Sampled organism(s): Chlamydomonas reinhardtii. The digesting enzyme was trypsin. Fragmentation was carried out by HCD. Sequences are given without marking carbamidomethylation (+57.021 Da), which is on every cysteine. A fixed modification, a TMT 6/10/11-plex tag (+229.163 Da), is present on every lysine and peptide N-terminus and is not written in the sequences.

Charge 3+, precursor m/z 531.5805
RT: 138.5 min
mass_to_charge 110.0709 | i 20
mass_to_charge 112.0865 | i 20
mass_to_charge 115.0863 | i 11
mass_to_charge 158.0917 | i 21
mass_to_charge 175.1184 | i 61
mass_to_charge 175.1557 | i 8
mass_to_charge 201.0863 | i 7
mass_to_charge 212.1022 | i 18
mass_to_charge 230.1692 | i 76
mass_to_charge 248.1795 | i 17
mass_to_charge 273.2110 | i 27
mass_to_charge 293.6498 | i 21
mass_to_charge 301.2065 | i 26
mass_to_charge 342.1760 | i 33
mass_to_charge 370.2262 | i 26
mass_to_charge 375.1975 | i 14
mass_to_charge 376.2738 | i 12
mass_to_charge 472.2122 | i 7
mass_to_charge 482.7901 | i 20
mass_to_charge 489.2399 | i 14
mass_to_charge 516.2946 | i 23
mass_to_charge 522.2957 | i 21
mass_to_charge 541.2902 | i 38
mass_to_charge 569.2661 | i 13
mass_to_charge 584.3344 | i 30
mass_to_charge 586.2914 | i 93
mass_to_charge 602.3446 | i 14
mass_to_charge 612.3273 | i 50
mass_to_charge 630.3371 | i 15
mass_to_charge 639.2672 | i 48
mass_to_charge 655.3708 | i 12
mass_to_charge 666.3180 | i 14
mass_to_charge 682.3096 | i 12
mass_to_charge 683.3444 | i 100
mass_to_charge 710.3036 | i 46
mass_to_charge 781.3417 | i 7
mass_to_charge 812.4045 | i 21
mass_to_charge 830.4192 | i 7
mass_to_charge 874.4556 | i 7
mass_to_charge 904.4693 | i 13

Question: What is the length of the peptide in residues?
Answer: The peptide is 14 residues long.

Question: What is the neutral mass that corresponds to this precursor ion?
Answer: By the relation M = (m/z − 1.00728) × 3, M is 1591.720 Da.

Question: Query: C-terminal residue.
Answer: R = arginine.

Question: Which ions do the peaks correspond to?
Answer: 175.1184 y1 +R, 375.1975 y3 +AE, 489.2399 y4 +N, 586.2914 y5 +P, 293.6498 y5++, 683.3444 y6 +P, 342.1760 y6++, 301.2065 b1 +A, 639.2672 b5, 710.3036 b6 +A, 781.3417 b7 +A, 158.0917 y1-NH3, 472.2122 y4-NH3, 569.2661 y5-NH3, 666.3180 y6-NH3, 370.2262 b2-H3PO4, 541.2902 b5-H3PO4, 612.3273 b6-H3PO4, 273.2110 a1, 682.3096 a6, 201.0863 internal AE, 212.1022 internal PN, 112.0865 immonium R-NH3, 230.1692 intact tag

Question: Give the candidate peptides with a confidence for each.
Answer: AS(ph)GGGAAEPPNAER
Match confidence: 99%
Other contenders: nothing close

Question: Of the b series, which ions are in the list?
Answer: b1, b5, b6 and b7.

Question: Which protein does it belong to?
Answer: Uncharacterized protein (CHLRE_06g310400v5, A0A2K3DRS7), residues 87 to 100.

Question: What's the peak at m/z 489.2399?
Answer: m/z 489.2399 corresponds to y4, i.e. the last 4 residues (NAER), charge 1+.